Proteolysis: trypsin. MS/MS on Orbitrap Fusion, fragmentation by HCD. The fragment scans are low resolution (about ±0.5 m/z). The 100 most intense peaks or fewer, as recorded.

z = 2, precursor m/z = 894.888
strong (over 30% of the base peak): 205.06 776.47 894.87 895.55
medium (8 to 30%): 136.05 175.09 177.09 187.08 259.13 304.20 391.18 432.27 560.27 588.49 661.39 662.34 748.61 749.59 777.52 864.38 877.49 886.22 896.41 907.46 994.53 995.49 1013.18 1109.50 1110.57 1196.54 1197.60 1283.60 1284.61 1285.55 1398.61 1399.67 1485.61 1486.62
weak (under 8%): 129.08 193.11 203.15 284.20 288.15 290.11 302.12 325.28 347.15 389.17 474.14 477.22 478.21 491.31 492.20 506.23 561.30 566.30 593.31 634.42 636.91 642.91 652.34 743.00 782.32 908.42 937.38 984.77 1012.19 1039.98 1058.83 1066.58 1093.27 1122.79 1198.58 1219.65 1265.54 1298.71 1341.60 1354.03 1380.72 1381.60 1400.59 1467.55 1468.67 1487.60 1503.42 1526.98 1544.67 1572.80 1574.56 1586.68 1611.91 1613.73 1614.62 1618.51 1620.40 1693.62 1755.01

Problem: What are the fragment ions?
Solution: y1 (175.09), a2 (177.09), b2-18 (187.08), b2 (205.06), y2 (288.15), b3 (304.20), b4 (391.18), y4 (432.27), b5 (506.23), y6 (560.27), b6 (593.31), a7 (652.34), y7 (661.39), y8 (776.47), y8 M+1 (777.52), b9-18 (864.38), precursor-18(2+) (886.22), y9 (907.46), y9 M+1 (908.42), y10 (994.53), y10 M+1 (995.49), y11 (1109.50), y12 (1196.54), y12 M+1 (1197.60), y13-18 (1265.54), y13 (1283.60), y14-17 (1381.60), y14 (1398.61), y14 M+1 (1399.67), y15-18 (1467.55), y15-17 (1468.67), y15 (1485.61), y15 M+1 (1486.62)

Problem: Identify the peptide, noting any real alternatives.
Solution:
1. GFVSDSSDSMDTGAGSIR (very high)

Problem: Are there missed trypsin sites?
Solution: The peptide contains none.

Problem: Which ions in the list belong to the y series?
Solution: y1, y2, y4, y6, y7, y8, y9, y10, y11, y12, y13, y14 and y15.

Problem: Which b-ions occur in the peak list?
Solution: b2, b3, b4, b5 and b6.

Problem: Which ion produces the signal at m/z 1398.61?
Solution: The ion observed at m/z 1398.61 is y14. It represents the last 14 residues (DSSDSMDTGAGSIR), charge 1+.